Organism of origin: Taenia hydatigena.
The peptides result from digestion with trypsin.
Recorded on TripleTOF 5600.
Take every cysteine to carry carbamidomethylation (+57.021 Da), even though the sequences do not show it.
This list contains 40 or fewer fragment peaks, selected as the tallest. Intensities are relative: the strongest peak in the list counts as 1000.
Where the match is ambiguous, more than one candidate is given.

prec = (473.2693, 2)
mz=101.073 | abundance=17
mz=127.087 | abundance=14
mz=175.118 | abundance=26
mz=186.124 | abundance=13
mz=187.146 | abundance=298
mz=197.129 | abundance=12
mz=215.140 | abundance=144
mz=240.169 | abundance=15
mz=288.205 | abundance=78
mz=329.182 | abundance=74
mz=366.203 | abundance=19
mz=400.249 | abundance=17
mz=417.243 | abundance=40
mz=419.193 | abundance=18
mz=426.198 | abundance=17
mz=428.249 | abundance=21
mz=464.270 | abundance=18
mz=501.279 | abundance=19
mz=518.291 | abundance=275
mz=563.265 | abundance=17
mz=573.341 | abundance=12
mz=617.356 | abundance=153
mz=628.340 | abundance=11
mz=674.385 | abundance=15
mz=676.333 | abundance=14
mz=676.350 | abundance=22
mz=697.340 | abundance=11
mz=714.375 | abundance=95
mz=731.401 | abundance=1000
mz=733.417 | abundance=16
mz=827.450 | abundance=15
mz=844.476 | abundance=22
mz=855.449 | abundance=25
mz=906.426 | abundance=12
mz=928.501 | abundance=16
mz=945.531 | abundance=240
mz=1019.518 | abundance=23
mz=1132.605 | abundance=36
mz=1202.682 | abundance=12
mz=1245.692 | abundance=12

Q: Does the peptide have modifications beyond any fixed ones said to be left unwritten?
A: The answer is no.

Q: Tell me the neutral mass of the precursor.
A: With 1.00728 as the proton mass, (m/z − 1.00728) × 2 = 944.524 Da.

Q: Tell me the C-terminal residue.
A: R, that is, arginine.

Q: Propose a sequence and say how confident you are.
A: {"TLNVTELR": 0.99}

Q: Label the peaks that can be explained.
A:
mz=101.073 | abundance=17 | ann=?
mz=127.087 | abundance=14 | ann=?
mz=175.118 | abundance=26 | ann=y(1)
mz=186.124 | abundance=13 | ann=?
mz=187.146 | abundance=298 | ann=a(2)
mz=197.129 | abundance=12 | ann=b(2)-H2O
mz=215.140 | abundance=144 | ann=b(2)
mz=240.169 | abundance=15 | ann=?
mz=288.205 | abundance=78 | ann=y(2)
mz=329.182 | abundance=74 | ann=b(3)
mz=366.203 | abundance=19 | ann=y(6)++
mz=400.249 | abundance=17 | ann=?
mz=417.243 | abundance=40 | ann=y(3)
mz=419.193 | abundance=18 | ann=?
mz=426.198 | abundance=17 | ann=?
mz=428.249 | abundance=21 | ann=b(4)
mz=464.270 | abundance=18 | ann=prec-H2O++
mz=501.279 | abundance=19 | ann=?
mz=518.291 | abundance=275 | ann=y(4)
mz=563.265 | abundance=17 | ann=?
mz=573.341 | abundance=12 | ann=?
mz=617.356 | abundance=153 | ann=y(5)
mz=628.340 | abundance=11 | ann=?
mz=674.385 | abundance=15 | ann=?
mz=676.333 | abundance=14 | ann=?
mz=676.350 | abundance=22 | ann=?
mz=697.340 | abundance=11 | ann=?
mz=714.375 | abundance=95 | ann=y(6)-NH3
mz=731.401 | abundance=1000 | ann=y(6)
mz=733.417 | abundance=16 | ann=?
mz=827.450 | abundance=15 | ann=y(7)-NH3
mz=844.476 | abundance=22 | ann=y(7)
mz=855.449 | abundance=25 | ann=?
mz=906.426 | abundance=12 | ann=?
mz=928.501 | abundance=16 | ann=?
mz=945.531 | abundance=240 | ann=prec
mz=1019.518 | abundance=23 | ann=?
mz=1132.605 | abundance=36 | ann=?
mz=1202.682 | abundance=12 | ann=?
mz=1245.692 | abundance=12 | ann=?

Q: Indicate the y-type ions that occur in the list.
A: y1, y2, y3, y4, y5, y6 and y7.

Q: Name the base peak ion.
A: That's y(6) at m/z 731.401, in other words the last 6 residues (NVTELR), charge 1+.

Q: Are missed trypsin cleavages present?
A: Missed cleavages: none.

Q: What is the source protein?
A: Calpain (TcWFU_004659, A0ABR4QL57, Taenia crassiceps), residues 673 to 680; number of other genes with the same peptide: 1.